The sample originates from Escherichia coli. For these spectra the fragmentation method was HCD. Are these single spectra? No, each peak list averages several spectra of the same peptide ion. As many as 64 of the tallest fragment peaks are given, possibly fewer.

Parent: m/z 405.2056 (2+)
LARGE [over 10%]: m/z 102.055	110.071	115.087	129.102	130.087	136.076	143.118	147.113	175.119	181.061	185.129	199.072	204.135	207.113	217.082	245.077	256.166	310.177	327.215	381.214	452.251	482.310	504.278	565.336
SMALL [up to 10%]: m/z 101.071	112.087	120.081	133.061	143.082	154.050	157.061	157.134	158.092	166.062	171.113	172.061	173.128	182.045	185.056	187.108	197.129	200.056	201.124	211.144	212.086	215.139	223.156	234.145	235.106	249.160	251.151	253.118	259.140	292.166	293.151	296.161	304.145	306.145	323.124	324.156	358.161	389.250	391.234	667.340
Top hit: DELAAYK (toss-up) / EDLAAYK (toss-up)
Another sequence also explains some of the peaks.
Assignments for the leading candidate:
102.055,E immonium
115.087,internal AA-CO
129.102,y1-H2O
130.087,y1-NH3
136.076,Y immonium
143.082,internal AA
147.113,y1
157.134,internal LA-CO
185.129,internal LA
207.113,internal AY-CO
217.082,a2
235.106,internal AY
245.077,b2
256.166,internal LAA
292.166,y2-H2O
293.151,y2-NH3
306.145,internal AAY
310.177,y2
358.161,b3
381.214,y3
452.251,y4
565.336,y5